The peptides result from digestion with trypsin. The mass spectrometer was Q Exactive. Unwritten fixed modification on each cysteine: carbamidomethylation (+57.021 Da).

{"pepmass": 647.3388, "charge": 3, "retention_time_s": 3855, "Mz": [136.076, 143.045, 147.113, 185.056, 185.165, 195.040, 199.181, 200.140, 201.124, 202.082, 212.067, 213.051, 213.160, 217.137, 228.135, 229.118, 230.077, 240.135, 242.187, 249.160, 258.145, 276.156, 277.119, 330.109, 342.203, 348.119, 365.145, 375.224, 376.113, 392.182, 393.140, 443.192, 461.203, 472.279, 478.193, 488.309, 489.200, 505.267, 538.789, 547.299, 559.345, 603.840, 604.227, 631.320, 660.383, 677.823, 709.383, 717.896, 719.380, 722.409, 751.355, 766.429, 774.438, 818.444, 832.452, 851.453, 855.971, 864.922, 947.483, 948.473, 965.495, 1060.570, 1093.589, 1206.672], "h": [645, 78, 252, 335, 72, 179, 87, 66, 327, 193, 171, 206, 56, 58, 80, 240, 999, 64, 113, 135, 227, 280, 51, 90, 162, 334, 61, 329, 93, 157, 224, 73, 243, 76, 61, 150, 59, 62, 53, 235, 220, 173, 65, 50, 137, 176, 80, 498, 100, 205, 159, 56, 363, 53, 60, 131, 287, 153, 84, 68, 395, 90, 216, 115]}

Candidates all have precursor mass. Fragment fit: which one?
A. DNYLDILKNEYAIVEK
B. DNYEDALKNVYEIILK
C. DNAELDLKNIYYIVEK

DNYLDILKNEYAIVEK (A).

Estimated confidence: very high, 99%
Identified fragments: 230.08 [b2]; 136.08 [immonium Y]; 717.90 [y12++]; 965.50 [y8]; 774.44 [y13++]; 375.22 [y3]; 201.12 [int LD-CO]; 855.97 [y14++]; 276.16 [y2]; 147.11 [y1]; 229.12 [int LD]; 547.30 [y9++]; 258.15 [y2-H2O]; 393.14 [b3]; 559.35 [y5]; 1093.59 [y9]; 213.05 [b2-NH3]; 722.41 [y6]; 202.08 [a2]; 603.84 [y10++]; 212.07 [b2-H2O]; 342.20 [int LDI]; 392.18 [int YLD]; 488.31 [y4]; 660.38 [y11++]; 851.45 [y7]; 1206.67 [y10]; 242.19 [int LK]; 376.11 [b3-NH3]; 947.48 [y8-H2O]; 709.38 [y12-NH3++]; 185.17 [int IV-CO]; 948.47 [y8-NH3]; 604.23 [b5-NH3]; 505.27 [int YLDI]; 478.19 [int NEYA]; 365.15 [a3]; 489.20 [b4-NH3]; 213.16 [int IV]; 538.79 [y9-NH3++]